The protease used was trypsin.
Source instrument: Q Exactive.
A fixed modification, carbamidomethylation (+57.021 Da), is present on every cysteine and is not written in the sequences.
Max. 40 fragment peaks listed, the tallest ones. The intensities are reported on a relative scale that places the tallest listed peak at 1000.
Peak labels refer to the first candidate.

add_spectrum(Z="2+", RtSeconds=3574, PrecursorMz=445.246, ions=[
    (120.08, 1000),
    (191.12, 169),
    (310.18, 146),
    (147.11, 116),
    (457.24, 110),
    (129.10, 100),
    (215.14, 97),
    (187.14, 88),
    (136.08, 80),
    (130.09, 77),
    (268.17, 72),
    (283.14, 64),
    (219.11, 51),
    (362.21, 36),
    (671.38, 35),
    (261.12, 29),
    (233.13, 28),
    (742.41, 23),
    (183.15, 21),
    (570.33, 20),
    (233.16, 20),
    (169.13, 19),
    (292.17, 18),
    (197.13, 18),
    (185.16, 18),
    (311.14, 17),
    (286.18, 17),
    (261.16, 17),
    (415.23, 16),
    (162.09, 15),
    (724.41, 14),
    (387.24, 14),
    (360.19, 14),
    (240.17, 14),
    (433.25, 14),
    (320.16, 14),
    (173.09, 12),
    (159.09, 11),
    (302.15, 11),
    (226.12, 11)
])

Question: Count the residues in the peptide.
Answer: It has 7 residues.

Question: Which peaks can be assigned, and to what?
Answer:
m/z 147.11: y1 +K
m/z 310.18: y2 +Y
m/z 457.24: y3 +F
m/z 570.33: y4 +I
m/z 671.38: y5 +T
m/z 742.41: y6 +A
m/z 219.11: b2 +FA
m/z 320.16: b3 +T
m/z 433.25: b4 +I
m/z 129.10: y1-18
m/z 130.09: y1-17
m/z 724.41: y6-18
m/z 302.15: b3-18
m/z 415.23: b4-18
m/z 191.12: a2
m/z 292.17: a3
m/z 173.09: int. AT
m/z 187.14: int. TI-28
m/z 197.13: int. TI-18
m/z 215.14: int. TI
m/z 268.17: int. ATI-18
m/z 283.14: int. FY-28
m/z 286.18: int. ATI
m/z 311.14: int. FY
m/z 362.21: int. TIF
m/z 120.08: imm. F
m/z 136.08: imm. Y

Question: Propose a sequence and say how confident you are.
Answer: FATIFYK
Certainty: firm

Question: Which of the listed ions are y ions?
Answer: y1, y2, y3, y4, y5 and y6.

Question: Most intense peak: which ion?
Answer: The peak at m/z 120.08 belongs to imm. F, i.e. the immonium ion of phenylalanine.

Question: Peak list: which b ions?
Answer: b2, b3 and b4.